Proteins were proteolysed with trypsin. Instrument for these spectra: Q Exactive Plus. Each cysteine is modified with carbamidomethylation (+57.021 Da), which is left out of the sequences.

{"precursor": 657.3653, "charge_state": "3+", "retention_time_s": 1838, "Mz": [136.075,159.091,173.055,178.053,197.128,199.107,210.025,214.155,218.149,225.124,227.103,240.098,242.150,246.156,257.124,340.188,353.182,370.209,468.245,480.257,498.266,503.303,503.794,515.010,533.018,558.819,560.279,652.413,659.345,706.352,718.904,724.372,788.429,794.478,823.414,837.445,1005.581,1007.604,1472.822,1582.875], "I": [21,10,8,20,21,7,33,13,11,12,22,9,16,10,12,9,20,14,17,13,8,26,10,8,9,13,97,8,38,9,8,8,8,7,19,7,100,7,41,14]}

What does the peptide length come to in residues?
18 residues.

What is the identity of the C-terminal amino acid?
It is lysine (K).

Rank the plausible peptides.
QLQQPEIQPNAAHLALAK
Estimated confidence: 99%

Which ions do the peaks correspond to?
| m/z | ion |
|---|---|
| 199.107 | int PE-CO |
| 214.155 | a2 |
| 218.149 | y2 |
| 225.124 | b2-NH3 |
| 227.103 | int PE |
| 242.150 | b2 |
| 257.124 | int QQ |
| 340.188 | int PEI |
| 353.182 | b3-NH3 |
| 370.209 | b3 |
| 468.245 | int QPEI |
| 480.257 | b4-H2O |
| 498.266 | b4 |
| 558.819 | y11-NH3++ |
| 652.413 | y6 |
| 706.352 | b6-H2O |
| 794.478 | y8 |
| 837.445 | b7 |
| 1005.581 | y10 |
| 1472.822 | y14 |
| 1582.875 | y15-H2O |